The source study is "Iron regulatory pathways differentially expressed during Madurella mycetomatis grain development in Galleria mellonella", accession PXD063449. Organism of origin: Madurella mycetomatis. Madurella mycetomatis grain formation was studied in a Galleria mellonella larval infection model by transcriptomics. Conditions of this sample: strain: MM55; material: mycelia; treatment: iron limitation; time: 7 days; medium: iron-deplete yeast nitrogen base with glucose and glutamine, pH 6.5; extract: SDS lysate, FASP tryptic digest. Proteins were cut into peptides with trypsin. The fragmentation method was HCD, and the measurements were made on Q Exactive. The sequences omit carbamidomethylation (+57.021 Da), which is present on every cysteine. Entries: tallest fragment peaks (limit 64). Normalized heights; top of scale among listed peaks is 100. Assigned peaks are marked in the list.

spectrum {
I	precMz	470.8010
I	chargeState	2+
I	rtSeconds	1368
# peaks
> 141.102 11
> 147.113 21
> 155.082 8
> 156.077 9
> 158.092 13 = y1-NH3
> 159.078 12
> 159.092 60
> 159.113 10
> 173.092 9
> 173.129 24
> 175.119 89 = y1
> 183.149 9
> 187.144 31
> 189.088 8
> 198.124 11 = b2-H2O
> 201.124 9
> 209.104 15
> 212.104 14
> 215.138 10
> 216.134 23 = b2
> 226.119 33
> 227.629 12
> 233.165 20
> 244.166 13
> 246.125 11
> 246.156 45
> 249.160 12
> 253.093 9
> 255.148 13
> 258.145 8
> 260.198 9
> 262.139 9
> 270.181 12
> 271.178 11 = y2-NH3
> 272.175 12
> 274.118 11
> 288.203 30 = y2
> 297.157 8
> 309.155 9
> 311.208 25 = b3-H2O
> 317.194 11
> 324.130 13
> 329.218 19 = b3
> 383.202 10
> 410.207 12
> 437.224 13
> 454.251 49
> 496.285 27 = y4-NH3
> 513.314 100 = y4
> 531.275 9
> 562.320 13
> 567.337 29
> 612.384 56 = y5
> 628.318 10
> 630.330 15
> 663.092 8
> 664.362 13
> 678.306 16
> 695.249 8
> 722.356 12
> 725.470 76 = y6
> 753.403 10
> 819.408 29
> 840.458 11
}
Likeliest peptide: SKLVPQLR - near certain
Modifications: none; Calculated monoisotopic mass: 939.5866 Da; Error: +1.0 ppm; Explained intensity: 38%; Backbone bonds with an ion: 5 of 7; From protein: Activator of Hsp90 ATPase AHSA1-like N-terminal domain-containing protein (MMYC01_209706, A0A175VRY3); Observed mass: 939.587 Da; Residues whose order the peaks leave open: S1-K2, P5-Q6